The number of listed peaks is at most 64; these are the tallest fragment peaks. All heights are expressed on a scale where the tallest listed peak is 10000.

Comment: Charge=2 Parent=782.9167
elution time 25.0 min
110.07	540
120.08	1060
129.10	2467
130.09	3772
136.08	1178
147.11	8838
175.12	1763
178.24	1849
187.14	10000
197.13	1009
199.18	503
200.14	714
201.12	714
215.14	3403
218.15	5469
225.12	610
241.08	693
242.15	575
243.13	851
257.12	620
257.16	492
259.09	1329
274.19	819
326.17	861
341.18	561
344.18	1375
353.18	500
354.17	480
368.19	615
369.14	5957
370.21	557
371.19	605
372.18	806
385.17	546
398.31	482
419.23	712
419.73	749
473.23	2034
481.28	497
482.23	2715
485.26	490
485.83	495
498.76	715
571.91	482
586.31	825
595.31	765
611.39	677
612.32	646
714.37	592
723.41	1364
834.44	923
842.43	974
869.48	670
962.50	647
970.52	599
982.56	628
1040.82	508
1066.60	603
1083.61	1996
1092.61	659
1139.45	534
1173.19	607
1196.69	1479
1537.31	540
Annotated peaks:
  147.11 y1 +K
  218.15 y2 +A
  369.14 y3 +C[Trioxidation]
  482.23 y4 +L
  595.31 y5 +I
  723.41 y6 +K
  1092.61 y9 +LQQ
  215.14 b2 +TI
  344.18 b3 +E
  473.23 b4 +E
  586.31 b5 +L
  714.37 b6 +Q
  842.43 b7 +Q
  970.52 b8 +K
  1083.61 b9 +I
  1196.69 b10 +L
  129.10 y1-H2O
  130.09 y1-NH3
  200.14 y2-H2O
  201.12 y2-NH3
  834.44 y7-NH3
  962.50 y8-NH3
  197.13 b2-H2O
  326.17 b3-H2O
  187.14 a2
  225.12 int IE-H2O
  241.08 int EE-H2O
  242.15 int LQ
  243.13 int IE
  257.12 int QQ
  257.16 int QK
  259.09 int EE
  353.18 int ELQ-H2O
  354.17 int IEE-H2O
  370.21 int LQQ
  371.19 int ELQ
  372.18 int IEE
  485.26 int IEEL
Match: TIEELQQKILC[Trioxidation]AK
Match probability: 0.90
PTMs: trioxidation on C11; Molecular formula: C66H117N17O24S; Calculated mass: 1563.8178 Da; Bond coverage: 11 of 12; From protein: Keratin, type I cuticular Ha4 (KRT34, O76011); Protein positions: 109-121; Protein's organism: Homo sapiens; Stretches of unproven order: T1-I2

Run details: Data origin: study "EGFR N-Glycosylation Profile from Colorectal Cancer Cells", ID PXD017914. Species sampled: Homo sapiens. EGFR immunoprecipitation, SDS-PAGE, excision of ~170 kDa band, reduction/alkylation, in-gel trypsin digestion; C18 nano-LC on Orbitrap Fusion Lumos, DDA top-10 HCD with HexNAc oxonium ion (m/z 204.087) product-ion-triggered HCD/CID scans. Cleaved with trypsin. Fragmentation was done with HCD.